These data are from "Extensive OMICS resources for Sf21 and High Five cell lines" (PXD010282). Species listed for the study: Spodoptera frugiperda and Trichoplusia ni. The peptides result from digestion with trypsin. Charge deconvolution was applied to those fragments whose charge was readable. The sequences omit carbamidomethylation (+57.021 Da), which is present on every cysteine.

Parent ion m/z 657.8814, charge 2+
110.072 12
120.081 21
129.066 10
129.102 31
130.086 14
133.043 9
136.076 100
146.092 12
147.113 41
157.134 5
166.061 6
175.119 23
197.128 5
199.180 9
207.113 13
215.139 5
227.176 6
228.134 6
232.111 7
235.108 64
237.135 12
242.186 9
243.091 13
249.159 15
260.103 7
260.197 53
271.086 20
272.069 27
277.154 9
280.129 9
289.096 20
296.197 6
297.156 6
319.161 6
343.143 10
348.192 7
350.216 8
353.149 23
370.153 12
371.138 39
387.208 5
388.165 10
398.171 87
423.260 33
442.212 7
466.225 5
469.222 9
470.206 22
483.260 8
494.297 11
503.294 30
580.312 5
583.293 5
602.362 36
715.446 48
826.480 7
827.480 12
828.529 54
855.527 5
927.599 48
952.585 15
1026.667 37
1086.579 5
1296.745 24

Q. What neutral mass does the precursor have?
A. 1313.748 Da, found by subtracting 1.00728 from the m/z and multiplying the difference by 2.

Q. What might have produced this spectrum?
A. QCVVLLVGSLAR [almost certain, 99%]

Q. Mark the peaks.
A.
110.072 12 ?
120.081 21 ?
129.066 10 ?
129.102 31 ?
130.086 14 ?
133.043 9 C(cam) immonium
136.076 100 ?
146.092 12 ?
147.113 41 ?
157.134 5 ?
166.061 6 ?
175.119 23 y1
197.128 5 ?
199.180 9 ?
207.113 13 ?
215.139 5 ?
227.176 6 ?
228.134 6 ?
232.111 7 ?
235.108 64 ?
237.135 12 ?
242.186 9 ?
243.091 13 ?
249.159 15 ?
260.103 7 ?
260.197 53 ?
271.086 20 b2-H2O
272.069 27 b2-NH3
277.154 9 ?
280.129 9 ?
289.096 20 b2
296.197 6 ?
297.156 6 ?
319.161 6 ?
343.143 10 ?
348.192 7 ?
350.216 8 ?
353.149 23 ?
370.153 12 b3-H2O
371.138 39 b3-NH3
387.208 5 ?
388.165 10 b3
398.171 87 ?
423.260 33 ?
442.212 7 ?
466.225 5 ?
469.222 9 b4-H2O
470.206 22 b4-NH3
483.260 8 ?
494.297 11 ?
503.294 30 y5
580.312 5 ?
583.293 5 b5-NH3
602.362 36 y6
715.446 48 y7
826.480 7 ?
827.480 12 ?
828.529 54 y8
855.527 5 ?
927.599 48 y9
952.585 15 ?
1026.667 37 y10
1086.579 5 ?
1296.745 24 ?

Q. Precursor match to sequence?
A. m/z calculated: 657.8817. Resulting error: -0.5 ppm.

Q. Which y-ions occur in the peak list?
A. y1, y5, y6, y7, y8, y9 and y10.

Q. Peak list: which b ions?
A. b2 and b3.